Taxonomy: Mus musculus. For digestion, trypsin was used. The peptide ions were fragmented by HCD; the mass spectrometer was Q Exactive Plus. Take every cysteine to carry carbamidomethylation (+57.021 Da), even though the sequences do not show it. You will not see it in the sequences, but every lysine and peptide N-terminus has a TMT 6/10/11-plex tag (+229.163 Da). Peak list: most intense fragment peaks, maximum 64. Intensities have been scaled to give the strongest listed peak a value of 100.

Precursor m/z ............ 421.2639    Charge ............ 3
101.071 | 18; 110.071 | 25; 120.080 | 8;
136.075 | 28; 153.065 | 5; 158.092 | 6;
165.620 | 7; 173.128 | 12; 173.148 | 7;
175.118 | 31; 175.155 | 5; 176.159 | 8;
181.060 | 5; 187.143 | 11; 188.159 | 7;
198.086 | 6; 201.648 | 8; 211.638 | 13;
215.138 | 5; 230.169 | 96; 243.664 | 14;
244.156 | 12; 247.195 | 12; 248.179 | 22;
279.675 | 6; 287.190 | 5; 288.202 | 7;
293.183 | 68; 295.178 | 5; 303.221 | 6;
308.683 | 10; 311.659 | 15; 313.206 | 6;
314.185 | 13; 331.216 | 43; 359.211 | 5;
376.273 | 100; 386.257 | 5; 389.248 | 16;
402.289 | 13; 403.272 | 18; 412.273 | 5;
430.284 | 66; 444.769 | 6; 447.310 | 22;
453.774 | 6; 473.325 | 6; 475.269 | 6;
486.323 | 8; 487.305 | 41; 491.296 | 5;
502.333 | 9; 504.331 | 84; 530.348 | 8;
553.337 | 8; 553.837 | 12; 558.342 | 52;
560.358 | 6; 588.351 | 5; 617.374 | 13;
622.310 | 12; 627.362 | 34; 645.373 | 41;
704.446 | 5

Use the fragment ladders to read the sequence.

The precursor sits at m/z 421.2639 with charge 3+, so the neutral mass is 1260.770 Da.

Series: y; read from: C-terminus; start: water plus a proton (19.018):
y1 376.273: +357.255 = K(+229.16)
y2 504.331: +128.058 = Q
y4 704.446: +200.115 = a gap that fits L/I + S, or T + V (order open)
The gap from the last y ion to the whole peptide (MH+) is 557.33, which corresponds to a gap of unknown composition

b-ion series, N-terminus onward, starting at 1.007 (a proton):
b1 331.216: +330.209 = T with the terminal +229.16
b2 430.284: +99.068 = V
b3 558.342: +128.058 = Q
b4 645.373: +87.031 = S
Mass difference, last b ion to MH+ minus H2O: 598.39 = a gap of unknown composition

Between the cleavages of b 645.373 and y 504.331, by the precursor mass: 113.08 = L/I

TVQSLQK, calculated mass 1260.781 Da, is the peptide that was matched. Caveat: nothing in these steps tells L from I.

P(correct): 0.99
Peak identities: 376.273 = y1; 504.331 = y2; 704.446 = y4; 331.216 = b1; 430.284 = b2; 558.342 = b3; 645.373 = b4; 486.323 = y2-18; 487.305 = y2-17; 244.156 = y2-17^2; 412.273 = b2-18; 627.362 = b4-18; 303.221 = a1; 402.289 = a2; 530.348 = a3; 617.374 = a4; 101.071 = imm Q; 230.169 = intact tag